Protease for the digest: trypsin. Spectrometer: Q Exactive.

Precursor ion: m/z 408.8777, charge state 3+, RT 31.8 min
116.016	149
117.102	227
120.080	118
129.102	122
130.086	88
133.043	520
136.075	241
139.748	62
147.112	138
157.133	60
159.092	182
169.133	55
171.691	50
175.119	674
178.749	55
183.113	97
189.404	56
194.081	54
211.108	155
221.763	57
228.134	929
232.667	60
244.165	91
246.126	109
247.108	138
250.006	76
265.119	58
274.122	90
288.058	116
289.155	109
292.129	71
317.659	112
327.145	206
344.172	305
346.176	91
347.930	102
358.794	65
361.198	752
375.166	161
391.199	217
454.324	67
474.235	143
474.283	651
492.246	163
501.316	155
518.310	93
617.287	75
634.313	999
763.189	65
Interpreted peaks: 175.119 y1 +R, 361.198 y2 +W, 474.283 y3 +I, 634.313 y4 +C[Carbamidomethyl], 317.659 y4++, 228.134 b2 +VQ, 391.199 b3 +Y, 492.246 b4 +T, 344.172 y2-NH3, 617.287 y4-NH3, 211.108 b2-NH3, 474.235 b4-H2O, 246.126 internal C[Carbamidomethyl]I-CO, 247.108 internal YT-H2O, 265.119 internal YT, 274.122 internal C[Carbamidomethyl]I, 292.129 internal QY, 133.043 imm. C(cam), 136.075 imm. Y, 159.092 imm. W
Candidate: VQYTVC[Carbamidomethyl]IWR (0.99)
Monoisotopic mass: 1223.6121 Da; Precursor error: -0.7 ppm; Backbone bonds with an ion: 7 of 8; Measured neutral mass: 1223.611 Da; Residues whose order the peaks leave open: V1-Q2